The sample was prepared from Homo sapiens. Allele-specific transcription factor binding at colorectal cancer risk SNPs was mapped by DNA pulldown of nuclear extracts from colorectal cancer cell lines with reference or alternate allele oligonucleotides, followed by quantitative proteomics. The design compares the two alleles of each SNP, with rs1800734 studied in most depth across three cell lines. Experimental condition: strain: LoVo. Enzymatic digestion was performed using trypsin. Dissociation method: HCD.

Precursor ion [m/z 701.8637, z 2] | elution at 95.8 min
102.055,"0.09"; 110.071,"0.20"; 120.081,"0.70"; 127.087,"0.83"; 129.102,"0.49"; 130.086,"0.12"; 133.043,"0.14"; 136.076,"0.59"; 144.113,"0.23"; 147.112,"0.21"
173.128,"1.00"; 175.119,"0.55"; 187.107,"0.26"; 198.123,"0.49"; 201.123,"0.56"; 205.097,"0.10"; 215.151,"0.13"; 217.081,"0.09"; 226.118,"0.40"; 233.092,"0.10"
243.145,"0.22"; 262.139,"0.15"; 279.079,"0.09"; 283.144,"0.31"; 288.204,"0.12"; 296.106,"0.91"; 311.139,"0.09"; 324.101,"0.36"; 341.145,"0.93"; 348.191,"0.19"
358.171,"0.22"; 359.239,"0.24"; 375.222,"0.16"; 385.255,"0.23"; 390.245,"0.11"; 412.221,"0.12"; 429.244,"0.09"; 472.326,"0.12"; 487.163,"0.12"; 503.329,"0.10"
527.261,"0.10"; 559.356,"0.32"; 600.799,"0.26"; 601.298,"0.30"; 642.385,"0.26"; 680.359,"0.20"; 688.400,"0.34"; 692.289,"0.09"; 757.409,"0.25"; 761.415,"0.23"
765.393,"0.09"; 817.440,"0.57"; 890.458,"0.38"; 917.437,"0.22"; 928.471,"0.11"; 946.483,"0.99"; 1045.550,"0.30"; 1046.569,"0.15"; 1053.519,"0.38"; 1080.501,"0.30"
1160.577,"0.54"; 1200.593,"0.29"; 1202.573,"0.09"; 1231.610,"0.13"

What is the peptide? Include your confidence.
[Carbamyl]-KADVEEESLALR 99%

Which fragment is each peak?
102.055: imm. E
144.113: a1
175.119: y1
215.151: a2
226.118: b2-NH3
243.145: b2
288.204: y2
341.145: b3-NH3
358.171: b3
359.239: y3
472.326: y4
559.356: y5
688.400: y6
817.440: y7
928.471: y8-H2O
946.483: y8
1045.550: y9
1160.577: y10
1231.610: y11

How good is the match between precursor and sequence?
Taking 701.8623 as the calculated m/z, the error equals +2.0 ppm.

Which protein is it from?
Proliferation marker protein Ki-67 (MKI67, P46013), residues 2245 to 2256.